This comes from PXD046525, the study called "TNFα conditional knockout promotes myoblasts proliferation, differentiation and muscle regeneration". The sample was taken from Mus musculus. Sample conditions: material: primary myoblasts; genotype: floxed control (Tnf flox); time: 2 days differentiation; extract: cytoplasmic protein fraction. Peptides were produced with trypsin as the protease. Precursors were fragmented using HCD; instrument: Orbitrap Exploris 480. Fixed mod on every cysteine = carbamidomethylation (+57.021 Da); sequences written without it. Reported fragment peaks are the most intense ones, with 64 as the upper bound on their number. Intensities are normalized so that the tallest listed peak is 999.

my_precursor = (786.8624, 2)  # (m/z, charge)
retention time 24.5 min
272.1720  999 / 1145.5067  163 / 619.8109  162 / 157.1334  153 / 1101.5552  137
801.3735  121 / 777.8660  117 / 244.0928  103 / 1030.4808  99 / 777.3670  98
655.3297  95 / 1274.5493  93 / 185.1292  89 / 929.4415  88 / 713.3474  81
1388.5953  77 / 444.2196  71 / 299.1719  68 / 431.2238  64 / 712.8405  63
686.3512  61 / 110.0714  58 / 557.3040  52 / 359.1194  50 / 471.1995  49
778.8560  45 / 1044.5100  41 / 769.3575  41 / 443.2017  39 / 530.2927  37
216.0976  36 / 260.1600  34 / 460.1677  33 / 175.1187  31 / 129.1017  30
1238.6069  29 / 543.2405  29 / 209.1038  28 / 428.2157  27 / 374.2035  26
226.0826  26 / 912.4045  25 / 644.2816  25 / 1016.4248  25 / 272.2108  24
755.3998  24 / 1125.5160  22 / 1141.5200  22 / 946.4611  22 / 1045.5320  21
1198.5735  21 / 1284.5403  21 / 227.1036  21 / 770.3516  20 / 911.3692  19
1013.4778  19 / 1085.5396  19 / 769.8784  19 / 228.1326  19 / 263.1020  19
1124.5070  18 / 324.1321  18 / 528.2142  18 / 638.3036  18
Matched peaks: 175.12 is y1, 272.17 is y2, 444.22 is y4, 557.30 is y5, 686.35 is y6, 801.37 is y7, 929.44 is y8, 1030.48 is y9, 1145.51 is y10, 1274.55 is y11, 1388.60 is y12, 185.13 is b2, 299.17 is b3, 428.22 is b4, 543.24 is b5, 1016.42 is b9, 912.40 is y8-NH3, 157.13 is a2, 216.10 is int NE-CO, 226.08 is int NE-H2O, 228.13 is int LN, 244.09 is int NE, 359.12 is int NED, 460.17 is int NEDT
Plausible peptides:
#1 ALNEDTQDELGDPR [99%]
Calculated mass: 1571.7063 Da; Mass error: +2.5 ppm; Explained intensity: 60%; Bonds covered: 11 of 13; Measured neutral mass: 1571.710 Da; Termini: one end was not made by the enzyme